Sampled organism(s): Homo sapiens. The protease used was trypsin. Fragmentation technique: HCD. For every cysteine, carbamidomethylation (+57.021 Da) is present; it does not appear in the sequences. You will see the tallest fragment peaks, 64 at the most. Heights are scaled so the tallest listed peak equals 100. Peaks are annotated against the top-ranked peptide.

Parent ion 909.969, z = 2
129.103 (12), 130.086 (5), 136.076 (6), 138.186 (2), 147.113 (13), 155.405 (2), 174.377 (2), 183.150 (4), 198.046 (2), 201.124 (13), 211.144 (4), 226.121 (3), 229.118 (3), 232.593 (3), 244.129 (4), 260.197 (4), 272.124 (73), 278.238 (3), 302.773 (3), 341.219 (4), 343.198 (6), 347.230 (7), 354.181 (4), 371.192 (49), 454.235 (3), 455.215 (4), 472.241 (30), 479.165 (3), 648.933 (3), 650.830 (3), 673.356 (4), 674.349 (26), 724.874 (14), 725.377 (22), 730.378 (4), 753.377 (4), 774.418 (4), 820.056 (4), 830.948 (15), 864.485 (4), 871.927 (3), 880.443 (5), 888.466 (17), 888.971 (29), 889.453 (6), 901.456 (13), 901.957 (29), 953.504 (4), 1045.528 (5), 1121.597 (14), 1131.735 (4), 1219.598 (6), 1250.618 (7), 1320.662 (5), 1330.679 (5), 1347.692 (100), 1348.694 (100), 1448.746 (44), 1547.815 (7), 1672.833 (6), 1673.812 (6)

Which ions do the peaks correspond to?
  147.113 y1
  260.197 y2
  347.230 y3
  864.485 y7
  1121.597 y9
  1347.692 y11
  674.349 y11(2+)
  1448.746 y12
  724.874 y12(2+)
  1547.815 y13
  774.418 y13(2+)
  830.948 y14(2+)
  272.124 b2
  371.192 b3
  472.241 b4
  1672.833 b14
  129.103 y1-H2O
  130.086 y1-NH3
  1330.679 y11-NH3
  454.235 b4-H2O
  244.129 a2
  343.198 a3
  901.456 prec-NH3(2+)
  201.124 int(VT)
  725.377 y12(2+) M+1
  1348.694 y11 M+1

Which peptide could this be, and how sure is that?
[Carbamyl]-DIVTPEAWRVMMSLK
Confidence: secure

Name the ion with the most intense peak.
The signal at m/z 1347.692 is annotated y11: the last 11 residues (PEAWRVMMSLK), charge 1+.